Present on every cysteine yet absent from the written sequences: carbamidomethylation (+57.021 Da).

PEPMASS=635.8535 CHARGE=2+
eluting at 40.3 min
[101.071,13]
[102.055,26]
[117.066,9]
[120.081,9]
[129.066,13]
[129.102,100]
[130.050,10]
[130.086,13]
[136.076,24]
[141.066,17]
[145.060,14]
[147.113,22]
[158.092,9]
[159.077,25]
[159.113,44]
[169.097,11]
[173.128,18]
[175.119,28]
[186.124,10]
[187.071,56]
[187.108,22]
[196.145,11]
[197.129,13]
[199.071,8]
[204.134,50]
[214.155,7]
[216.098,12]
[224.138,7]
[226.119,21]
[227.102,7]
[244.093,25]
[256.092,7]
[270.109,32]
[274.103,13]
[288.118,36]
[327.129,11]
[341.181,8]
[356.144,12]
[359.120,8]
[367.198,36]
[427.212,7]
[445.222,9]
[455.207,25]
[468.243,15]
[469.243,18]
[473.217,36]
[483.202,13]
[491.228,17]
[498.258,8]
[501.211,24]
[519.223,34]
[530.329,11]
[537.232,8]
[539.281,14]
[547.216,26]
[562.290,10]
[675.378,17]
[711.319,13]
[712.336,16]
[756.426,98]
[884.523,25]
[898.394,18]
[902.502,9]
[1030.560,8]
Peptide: ADTVKPEELLR (0.99)
Formula: C55H95N15O19; Theoretical neutral mass: 1269.6929 Da; Error: -0.3 ppm; Intensity explained: 28%; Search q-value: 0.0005; Neutral mass: 1269.692 Da
Annotation: imm. E 102.055; y(1)-NH3 158.092; a(2) 159.077; y(1) 175.119; b(2) 187.071; b(3)-H2O 270.109; b(3) 288.118; internal PEE 356.144; b(5)-NH3 498.258; y(4) 530.329; y(6) 756.426; y(7) 884.523

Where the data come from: Organism(s): Drosophila melanogaster. Protein cleavage by trypsin. Peptides were fragmented with HCD and the spectra were recorded on Q Exactive.